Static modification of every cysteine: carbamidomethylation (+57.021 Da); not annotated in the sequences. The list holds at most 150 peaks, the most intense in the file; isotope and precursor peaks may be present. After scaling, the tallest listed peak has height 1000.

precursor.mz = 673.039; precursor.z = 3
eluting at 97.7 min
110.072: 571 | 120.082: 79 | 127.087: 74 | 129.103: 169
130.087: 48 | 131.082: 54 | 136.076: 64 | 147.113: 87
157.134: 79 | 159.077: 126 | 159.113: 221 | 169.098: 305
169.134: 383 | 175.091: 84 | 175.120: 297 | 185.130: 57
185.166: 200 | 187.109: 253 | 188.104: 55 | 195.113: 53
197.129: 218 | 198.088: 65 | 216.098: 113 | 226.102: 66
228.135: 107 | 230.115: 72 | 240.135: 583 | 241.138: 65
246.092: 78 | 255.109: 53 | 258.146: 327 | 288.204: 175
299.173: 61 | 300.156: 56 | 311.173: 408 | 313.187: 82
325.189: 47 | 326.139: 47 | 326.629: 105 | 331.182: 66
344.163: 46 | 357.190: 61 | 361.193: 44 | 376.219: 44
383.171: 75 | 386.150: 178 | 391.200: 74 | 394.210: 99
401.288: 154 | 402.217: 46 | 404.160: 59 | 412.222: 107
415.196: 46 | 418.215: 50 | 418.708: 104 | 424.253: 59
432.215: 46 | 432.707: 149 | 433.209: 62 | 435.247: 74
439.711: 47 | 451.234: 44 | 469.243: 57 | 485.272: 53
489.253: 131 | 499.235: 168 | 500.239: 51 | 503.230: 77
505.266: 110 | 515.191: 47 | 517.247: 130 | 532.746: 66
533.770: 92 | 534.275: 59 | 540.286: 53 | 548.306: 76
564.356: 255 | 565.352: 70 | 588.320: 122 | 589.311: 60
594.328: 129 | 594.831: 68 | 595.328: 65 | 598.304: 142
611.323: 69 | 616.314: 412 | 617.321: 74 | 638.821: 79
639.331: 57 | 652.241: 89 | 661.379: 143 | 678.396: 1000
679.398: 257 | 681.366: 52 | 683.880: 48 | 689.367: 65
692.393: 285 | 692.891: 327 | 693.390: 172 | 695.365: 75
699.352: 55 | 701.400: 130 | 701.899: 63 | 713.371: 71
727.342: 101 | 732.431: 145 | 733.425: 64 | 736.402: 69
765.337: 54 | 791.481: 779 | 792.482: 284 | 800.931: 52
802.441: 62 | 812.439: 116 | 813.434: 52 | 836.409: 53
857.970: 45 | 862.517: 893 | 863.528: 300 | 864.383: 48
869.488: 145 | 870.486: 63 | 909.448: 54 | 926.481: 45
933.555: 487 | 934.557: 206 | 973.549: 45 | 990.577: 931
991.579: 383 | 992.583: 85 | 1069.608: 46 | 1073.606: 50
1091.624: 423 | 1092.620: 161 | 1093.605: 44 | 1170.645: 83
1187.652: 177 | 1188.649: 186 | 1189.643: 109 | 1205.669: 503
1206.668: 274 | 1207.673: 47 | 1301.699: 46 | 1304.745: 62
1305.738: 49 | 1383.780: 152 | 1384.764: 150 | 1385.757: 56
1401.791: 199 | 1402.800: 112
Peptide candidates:
1. VSAMGGLPVNTGAALNYLLR [0.99]
Mods: none; Formula: C89H149N25O26S; Bond coverage: 16 of 19; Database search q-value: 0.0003; From protein: Collagen alpha-3(VI) chain isoform X2 (COL6A3, A0A6J0UD58)
Fragment annotation:
  131.082 int(SA-CO)
  136.076 Imm-Y
  157.134 int(AL-CO)
  159.077 int(SA)
  159.113 a2
  169.098 b2-H2O
  169.134 int(PV-CO)
  175.120 y1
  185.130 int(AL)
  187.109 b2
  188.104 int(NT-CO)
  197.129 int(PV)
  198.088 int(NT-H2O)
  216.098 int(NT)
  228.135 int(LN)
  230.115 int(TGA)
  240.135 b3-H2O
  241.138 b3-H2O M+1
  246.092 int(MGG)
  258.146 b3
  288.204 y2
  299.173 int(ALN)
  311.173 int(PVN)
  313.187 int(GAAL)
  325.189 int(GGLP)
  391.200 int(LNY)
  401.288 y3
  412.222 int(PVNT)
  469.243 int(PVNTG)
  503.230 b6
  564.356 y4
  588.320 a7
  594.328 y11-H2O(2+)
  594.831 y11-H2O(2+) M+1
  595.328 y11-H2O(2+) M+2
  598.304 b7-H2O
  616.314 b7
  617.321 b7 M+1
  678.396 y5
  679.398 y5 M+1
  692.393 y13-H2O(2+)
  692.891 y13-NH3(2+)
  693.390 y13-NH3(2+) M+1
  701.400 y13(2+)
  701.899 y13(2+) M+1
  713.371 b8
  791.481 y6
  792.482 y6 M+1
  812.439 b9
  862.517 y7
  863.528 y7 M+1
  909.448 b10-NH3
  926.481 b10
  933.555 y8
  934.557 y8 M+1
  973.549 y9-NH3
  990.577 y9
  991.579 y9 M+1
  992.583 y9 M+2
  1073.606 y10-H2O
  1091.624 y10
  1092.620 y10 M+1
  1187.652 y11-H2O
  1188.649 y11-NH3
  1189.643 y11-NH3 M+1
  1205.669 y11
  1206.668 y11 M+1
  1207.673 y11 M+2
  1304.745 y12
  1305.738 y12 M+1
  1383.780 y13-H2O
  1384.764 y13-NH3
  1385.757 y13-NH3 M+1
  1401.791 y13
  1402.800 y13 M+1
Probable second peptide in the scan: VIHDNFHIIEGLMTTVHAITATQK, charge 4, m/z 673.11; its peaks: y1 147.113, y3 376.219, y5 548.306, y7 732.431, y8 869.488, y10 1069.608, y11 1170.645, y12 1301.699

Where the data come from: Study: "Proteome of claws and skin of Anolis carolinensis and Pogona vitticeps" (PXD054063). Species listed for the study: Anolis carolinensis and Pogona vitticeps. Sample conditions: material: back skin. The proteins were cleaved with trypsin. Recorded with HCD fragmentation (instrument: Orbitrap Exploris 480).